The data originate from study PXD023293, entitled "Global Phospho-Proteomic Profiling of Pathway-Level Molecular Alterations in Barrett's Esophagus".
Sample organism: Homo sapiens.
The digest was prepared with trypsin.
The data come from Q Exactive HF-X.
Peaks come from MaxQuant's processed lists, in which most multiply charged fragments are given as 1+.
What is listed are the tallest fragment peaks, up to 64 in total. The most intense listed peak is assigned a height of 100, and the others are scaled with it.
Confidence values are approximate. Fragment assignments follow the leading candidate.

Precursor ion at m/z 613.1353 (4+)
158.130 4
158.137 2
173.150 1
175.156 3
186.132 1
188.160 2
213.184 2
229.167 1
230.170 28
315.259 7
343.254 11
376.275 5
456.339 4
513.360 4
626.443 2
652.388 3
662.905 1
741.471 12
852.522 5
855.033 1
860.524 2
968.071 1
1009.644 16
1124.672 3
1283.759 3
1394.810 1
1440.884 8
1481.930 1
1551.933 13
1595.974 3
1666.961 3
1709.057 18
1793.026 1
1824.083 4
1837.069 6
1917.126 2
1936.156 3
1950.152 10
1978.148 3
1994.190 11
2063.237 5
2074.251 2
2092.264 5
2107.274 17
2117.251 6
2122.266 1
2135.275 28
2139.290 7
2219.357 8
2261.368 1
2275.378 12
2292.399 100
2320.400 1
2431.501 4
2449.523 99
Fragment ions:
y1 376.275
y3 652.388
y4 1009.644
y5 1124.672
y6 1481.930
y7 1595.974
y8 1709.057
y8++ 855.033
y9 1824.083
y11 1994.190
y12 2107.274
b1 343.254
b2 456.339
b3 513.360
b4 626.443
b5 741.471
b9 1440.884
b12 2074.251
a1 315.259
parent 2449.523
whole tag 230.170
Leading candidate: (tmt)-IIGIDLNK(tmt)DK(tmt)FEK(tmt) - firm
Elemental formula: C102[13C]16H197N21[15N]4O29; Mass error: -0.3 ppm; Intensity explained: 51%; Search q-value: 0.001; Protein's organism: Homo sapiens; Precursor neutral mass: 2448.512 Da; Order not fixed by the main ion series: F11-E12